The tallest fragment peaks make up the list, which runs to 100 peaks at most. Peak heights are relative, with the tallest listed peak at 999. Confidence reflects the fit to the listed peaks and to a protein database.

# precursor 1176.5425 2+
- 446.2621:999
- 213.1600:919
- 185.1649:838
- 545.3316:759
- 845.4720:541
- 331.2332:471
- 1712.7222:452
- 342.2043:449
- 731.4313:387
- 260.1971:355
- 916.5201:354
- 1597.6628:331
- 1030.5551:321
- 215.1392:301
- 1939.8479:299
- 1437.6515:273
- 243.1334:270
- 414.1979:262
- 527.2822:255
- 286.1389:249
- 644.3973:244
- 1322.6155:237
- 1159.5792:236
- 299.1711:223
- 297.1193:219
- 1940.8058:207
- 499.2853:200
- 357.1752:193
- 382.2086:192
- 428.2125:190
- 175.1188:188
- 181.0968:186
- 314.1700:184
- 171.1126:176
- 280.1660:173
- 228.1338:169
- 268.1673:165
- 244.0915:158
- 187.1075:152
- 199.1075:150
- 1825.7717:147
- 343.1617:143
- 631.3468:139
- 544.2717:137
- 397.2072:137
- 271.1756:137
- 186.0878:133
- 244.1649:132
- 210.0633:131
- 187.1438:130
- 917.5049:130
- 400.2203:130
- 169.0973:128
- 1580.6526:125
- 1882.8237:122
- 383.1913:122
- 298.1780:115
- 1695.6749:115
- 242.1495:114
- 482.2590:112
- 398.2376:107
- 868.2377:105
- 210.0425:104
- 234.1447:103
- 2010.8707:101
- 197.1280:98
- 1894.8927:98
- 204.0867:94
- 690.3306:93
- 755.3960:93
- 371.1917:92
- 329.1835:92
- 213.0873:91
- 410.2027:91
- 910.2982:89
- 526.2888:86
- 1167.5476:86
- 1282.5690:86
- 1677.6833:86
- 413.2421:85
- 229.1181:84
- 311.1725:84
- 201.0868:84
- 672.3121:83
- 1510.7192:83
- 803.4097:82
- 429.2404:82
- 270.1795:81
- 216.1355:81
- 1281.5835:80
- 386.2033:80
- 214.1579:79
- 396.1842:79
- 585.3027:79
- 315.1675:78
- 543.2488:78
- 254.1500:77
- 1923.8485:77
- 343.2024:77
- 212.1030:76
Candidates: {"VLEAGGLDC(cam)DM(diox)ENANSVVDALK": "highly likely"}
Mods: carbamidomethylation on C9 and dioxidation on M11; Formula: C95H158N26O39S2; Calculated mass: 2351.0621 Da; Mass error: +3.6 ppm; Explained intensity: 66%; Bonds covered: 19 of 21; Protein match: Large ribosomal subunit protein P2 (rplp-2.1, O01504); Residues: 26-47; Organism: Caenorhabditis elegans; Order taken from the database: V1-L2, L21-K22
Fragment matches:
mz,ion
260.1971,y2
331.2332,y3
446.2621,y4
545.3316,y5
644.3973,y6
731.4313,y7
845.4720,y8
916.5201,y9
1030.5551,y10
1159.5792,y11
1322.6155,y12
1437.6515,y13
1597.6628,y14
1712.7222,y15
1825.7717,y16
1882.8237,y17
1939.8479,y18
2010.8707,y19
213.1600,b2
342.2043,b3
413.2421,b4
527.2822,b6
755.3960,b8
429.2404,y4-NH3
1580.6526,y14-NH3
1695.6749,y15-NH3
185.1649,a2
499.2853,a6
1167.5476,parent-H2O^2
169.0973,internal SV-H2O
171.1126,internal GL
186.0878,internal NA
187.1075,internal SV
201.0868,internal EA
215.1392,internal LE-CO
228.1338,internal GGL
229.1181,internal LD
243.1334,internal LE
244.0915,internal EN
286.1389,internal GLD
299.1711,internal AGGL
314.1700,internal LEA
343.1617,internal GGLD
371.1917,internal LEAG
400.2203,internal NSVV

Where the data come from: The study covers Caenorhabditis elegans and Homo sapiens. The protein sample was treated with trypsin for digestion. Instrument = Q Exactive HF; fragmentation = HCD.